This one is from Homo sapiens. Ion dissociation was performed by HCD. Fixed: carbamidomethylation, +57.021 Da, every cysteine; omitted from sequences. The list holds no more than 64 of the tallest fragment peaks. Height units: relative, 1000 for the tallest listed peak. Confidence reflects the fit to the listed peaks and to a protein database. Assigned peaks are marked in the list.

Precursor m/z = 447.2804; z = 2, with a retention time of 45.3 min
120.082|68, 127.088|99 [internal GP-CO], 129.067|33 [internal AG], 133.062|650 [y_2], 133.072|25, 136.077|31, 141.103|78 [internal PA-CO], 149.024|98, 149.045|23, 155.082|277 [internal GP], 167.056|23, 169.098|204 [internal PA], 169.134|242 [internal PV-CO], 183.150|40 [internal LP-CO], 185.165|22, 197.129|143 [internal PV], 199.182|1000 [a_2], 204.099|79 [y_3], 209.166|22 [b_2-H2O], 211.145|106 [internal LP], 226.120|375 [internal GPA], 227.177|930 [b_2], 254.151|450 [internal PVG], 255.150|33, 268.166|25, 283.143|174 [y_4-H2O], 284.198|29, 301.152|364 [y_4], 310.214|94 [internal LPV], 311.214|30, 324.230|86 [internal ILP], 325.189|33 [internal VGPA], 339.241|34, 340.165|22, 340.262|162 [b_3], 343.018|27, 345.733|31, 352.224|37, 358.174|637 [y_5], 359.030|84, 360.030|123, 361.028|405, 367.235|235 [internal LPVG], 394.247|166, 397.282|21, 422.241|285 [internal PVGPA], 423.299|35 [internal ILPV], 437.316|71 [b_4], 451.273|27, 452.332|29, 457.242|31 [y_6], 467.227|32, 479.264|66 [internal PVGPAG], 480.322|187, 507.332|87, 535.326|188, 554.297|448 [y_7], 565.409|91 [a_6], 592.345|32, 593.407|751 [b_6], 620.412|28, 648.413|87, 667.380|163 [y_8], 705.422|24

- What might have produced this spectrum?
  LILPVGPAGG
How sure: very strong

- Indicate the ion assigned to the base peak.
  The peak at m/z 199.182 is the ion a_2, which here means the first 2 residues (LI), charge 1+, minus CO.

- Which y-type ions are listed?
  y2, y3, y4, y5, y6, y7 and y8.

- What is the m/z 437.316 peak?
  It is b_4 at m/z 437.316: the first 4 residues (LILP), charge 1+.

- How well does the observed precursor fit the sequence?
  Calc. m/z 447.2764, error +9.0 ppm.